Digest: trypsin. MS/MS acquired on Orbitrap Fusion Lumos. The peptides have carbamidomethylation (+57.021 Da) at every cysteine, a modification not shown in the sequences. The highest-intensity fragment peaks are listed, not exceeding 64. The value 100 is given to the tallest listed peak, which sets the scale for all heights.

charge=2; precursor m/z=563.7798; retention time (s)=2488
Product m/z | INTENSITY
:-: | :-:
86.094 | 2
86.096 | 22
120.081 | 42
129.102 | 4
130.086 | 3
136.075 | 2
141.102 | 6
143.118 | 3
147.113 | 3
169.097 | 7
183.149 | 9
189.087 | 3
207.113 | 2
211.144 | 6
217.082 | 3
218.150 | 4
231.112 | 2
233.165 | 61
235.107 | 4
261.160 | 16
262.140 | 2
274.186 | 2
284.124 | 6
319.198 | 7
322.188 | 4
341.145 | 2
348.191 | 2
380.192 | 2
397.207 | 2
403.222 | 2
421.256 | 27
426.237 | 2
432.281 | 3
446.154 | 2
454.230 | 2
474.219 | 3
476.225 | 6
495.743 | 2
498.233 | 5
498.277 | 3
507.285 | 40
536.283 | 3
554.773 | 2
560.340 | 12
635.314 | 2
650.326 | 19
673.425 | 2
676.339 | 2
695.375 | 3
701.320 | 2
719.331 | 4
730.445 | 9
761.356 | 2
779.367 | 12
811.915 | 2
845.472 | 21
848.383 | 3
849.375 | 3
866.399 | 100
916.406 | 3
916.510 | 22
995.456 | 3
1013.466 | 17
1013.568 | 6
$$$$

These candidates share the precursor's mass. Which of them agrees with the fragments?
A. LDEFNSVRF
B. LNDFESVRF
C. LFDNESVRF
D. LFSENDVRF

D, i.e. LFSENDVRF. b and y ions matched: 3 for A, 3 for B, 5 for C and 9 for D.

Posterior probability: 99%
Explained peaks: 322.188 y2, 421.256 y3, 536.283 y4, 650.326 y5, 779.367 y6, 866.399 y7, 1013.466 y8, 261.160 b2, 348.191 b3, 761.356 y6-H2O, 848.383 y7-H2O, 849.375 y7-NH3, 995.456 y8-H2O, 498.233 y8-H2O^2+, 233.165 a2, 554.773 precursor-H2O^2+, 189.087 internal SE-CO, 207.113 internal FS-CO, 217.082 internal SE, 235.107 internal FS, 446.154 internal SEND, 86.096 immonium L/I, 120.081 immonium F